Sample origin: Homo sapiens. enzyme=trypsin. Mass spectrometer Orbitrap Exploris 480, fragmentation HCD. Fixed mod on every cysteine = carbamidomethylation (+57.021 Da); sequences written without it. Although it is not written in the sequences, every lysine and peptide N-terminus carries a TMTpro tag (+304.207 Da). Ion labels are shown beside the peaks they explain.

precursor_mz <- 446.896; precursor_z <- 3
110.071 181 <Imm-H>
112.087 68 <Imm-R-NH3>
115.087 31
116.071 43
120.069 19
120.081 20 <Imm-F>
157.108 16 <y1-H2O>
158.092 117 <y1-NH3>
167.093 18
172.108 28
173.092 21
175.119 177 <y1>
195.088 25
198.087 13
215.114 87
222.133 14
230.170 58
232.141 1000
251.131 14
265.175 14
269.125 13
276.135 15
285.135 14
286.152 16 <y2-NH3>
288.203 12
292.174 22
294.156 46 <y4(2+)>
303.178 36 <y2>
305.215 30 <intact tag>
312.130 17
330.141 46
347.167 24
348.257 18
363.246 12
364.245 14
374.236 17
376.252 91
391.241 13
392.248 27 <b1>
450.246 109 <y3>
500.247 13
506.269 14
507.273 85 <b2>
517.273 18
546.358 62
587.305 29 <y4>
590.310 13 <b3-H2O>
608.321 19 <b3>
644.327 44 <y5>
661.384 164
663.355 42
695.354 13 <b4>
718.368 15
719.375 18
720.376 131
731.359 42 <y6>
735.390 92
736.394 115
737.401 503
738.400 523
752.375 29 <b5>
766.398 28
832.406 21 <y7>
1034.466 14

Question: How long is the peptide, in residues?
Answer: 9 amino acid residues.

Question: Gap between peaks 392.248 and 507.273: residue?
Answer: Subtraction gives 115.025, which matches the residue mass of aspartate (D) (115.027).

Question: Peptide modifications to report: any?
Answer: No, none to report.

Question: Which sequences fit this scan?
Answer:
  SDTSGHFQR | 99%